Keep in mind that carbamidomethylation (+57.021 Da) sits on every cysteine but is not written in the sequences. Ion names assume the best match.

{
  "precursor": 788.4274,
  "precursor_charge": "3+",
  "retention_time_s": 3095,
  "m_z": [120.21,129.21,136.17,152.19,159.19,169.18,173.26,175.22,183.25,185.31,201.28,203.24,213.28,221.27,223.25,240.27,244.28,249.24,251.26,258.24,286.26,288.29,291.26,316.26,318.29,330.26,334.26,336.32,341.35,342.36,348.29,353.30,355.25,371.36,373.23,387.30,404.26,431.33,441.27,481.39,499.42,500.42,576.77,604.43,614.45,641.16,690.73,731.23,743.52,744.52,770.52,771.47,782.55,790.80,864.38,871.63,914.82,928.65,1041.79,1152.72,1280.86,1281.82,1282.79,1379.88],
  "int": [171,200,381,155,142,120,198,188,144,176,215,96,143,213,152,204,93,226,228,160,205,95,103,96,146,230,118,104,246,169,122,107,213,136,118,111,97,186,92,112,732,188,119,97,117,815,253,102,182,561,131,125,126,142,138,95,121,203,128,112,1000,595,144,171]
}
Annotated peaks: 120.21 is imm(F); 129.21 is y1-H2O; 136.17 is imm(Y); 152.19 is y2^2+; 173.26 is b2; 258.24 is a3; 286.26 is b3; 355.25 is b4-H2O; 373.23 is b4; 481.39 is y4-H2O; 499.42 is y4; 500.42 is y4 iso1; 576.77 is y16^3+; 614.45 is y5; 641.16 is y12^2+; 690.73 is y13^2+; 743.52 is y6; 744.52 is y21-H2O^3+ or y21-NH3^3+; 790.80 is y15^2+; 864.38 is y16^2+; 871.63 is y7; 914.82 is y17^2+; 928.65 is y8; 1041.79 is y9; 1280.86 is y12; 1281.82 is y12 iso1; 1379.88 is y13
Plausible peptides:
1) DGISYTFSIVPAALGKEDPVRK [near certain, 99%]
Chemical formula: C107H171N27O33 | Theoretical neutral mass: 2362.2533 Da | Mass error: +3.0 ppm | Explained intensity: 58% | Bonds covered: 15 of 21 | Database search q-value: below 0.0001 | Source protein: PFL-like enzyme TdcE (tdcE, P42632) | Precursor neutral mass: 2362.260 Da

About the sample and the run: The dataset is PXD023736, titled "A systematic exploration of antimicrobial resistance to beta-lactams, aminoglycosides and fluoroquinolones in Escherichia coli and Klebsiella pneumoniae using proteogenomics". In terms of species, the sample is from Escherichia coli. Sample conditions: material: cell pellet; medium: Mueller-Hinton II broth; time: overnight culture. Digestion: trypsin. Tandem mass spectra were obtained on Orbitrap Fusion Lumos by means of HCD fragmentation. Fragment m/z values are accurate only to about 0.5.